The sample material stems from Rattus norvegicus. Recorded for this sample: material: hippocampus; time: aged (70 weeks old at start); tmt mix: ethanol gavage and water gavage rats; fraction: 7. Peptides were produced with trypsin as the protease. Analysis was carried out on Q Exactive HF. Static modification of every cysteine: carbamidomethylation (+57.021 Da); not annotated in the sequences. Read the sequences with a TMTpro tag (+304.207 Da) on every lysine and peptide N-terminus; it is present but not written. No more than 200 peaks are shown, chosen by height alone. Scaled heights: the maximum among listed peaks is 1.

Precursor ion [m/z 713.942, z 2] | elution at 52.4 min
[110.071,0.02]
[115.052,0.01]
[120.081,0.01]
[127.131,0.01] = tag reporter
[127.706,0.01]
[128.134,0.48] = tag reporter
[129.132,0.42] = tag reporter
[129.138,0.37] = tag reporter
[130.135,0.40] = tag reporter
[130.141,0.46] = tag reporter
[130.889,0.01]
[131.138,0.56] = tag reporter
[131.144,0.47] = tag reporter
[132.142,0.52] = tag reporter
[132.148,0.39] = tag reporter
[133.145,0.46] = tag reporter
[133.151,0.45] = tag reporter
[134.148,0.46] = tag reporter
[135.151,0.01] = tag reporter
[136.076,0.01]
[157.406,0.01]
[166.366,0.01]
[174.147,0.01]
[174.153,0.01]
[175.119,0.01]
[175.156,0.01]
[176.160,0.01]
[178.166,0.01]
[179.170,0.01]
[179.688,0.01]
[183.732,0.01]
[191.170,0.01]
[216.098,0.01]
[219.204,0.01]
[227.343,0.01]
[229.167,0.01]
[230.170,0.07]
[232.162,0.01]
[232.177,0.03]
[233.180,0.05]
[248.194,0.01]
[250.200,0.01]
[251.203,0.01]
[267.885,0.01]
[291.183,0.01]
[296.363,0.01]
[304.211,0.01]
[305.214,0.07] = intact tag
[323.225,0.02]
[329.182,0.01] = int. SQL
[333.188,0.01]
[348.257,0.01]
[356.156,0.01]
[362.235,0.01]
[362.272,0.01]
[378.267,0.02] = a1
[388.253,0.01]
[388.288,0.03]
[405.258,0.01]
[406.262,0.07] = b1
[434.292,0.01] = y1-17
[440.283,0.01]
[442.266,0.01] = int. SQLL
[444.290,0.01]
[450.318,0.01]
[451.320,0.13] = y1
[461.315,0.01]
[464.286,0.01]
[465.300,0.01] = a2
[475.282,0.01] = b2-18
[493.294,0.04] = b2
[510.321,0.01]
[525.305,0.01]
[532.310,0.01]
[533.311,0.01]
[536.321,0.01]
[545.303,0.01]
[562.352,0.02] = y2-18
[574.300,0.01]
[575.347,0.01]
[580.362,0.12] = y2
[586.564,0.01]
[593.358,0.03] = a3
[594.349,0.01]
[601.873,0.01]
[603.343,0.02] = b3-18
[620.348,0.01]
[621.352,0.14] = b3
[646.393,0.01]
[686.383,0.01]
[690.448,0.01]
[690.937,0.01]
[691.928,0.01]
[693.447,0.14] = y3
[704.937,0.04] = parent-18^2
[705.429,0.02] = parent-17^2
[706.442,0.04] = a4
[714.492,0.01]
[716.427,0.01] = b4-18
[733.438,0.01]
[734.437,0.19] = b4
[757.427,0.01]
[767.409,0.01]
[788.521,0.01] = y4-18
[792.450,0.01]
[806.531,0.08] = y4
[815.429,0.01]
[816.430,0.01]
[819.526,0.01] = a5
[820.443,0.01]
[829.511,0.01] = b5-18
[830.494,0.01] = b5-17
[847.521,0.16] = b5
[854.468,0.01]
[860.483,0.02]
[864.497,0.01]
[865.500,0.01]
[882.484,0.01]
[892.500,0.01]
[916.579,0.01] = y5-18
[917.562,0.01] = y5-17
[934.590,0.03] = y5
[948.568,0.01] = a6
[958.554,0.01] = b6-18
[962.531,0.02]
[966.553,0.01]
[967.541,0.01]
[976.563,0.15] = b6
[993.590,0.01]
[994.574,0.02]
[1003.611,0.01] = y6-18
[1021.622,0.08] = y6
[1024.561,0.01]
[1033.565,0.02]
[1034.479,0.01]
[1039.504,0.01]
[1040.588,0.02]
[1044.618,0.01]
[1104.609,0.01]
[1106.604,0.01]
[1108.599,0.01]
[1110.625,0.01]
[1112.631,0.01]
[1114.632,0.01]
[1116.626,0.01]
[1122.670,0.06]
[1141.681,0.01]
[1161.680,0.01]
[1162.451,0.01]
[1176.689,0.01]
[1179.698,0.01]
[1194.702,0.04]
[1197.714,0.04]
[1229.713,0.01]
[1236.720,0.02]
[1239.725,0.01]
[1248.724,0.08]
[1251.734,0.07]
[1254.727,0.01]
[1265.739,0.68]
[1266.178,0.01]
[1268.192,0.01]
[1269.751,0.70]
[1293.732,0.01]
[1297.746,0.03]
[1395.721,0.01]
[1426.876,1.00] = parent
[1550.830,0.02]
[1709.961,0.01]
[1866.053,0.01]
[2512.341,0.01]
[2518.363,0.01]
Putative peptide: TSQLLEK
Assignment confidence: 99%
Close rivals: none close
PTMs: only the fixed ones; Elemental formula: C51[13C]14H113N11[15N]4O19; Intensity explained: 77%; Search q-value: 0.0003; Observed mass: 1425.869 Da; Residues the ladder does not order: none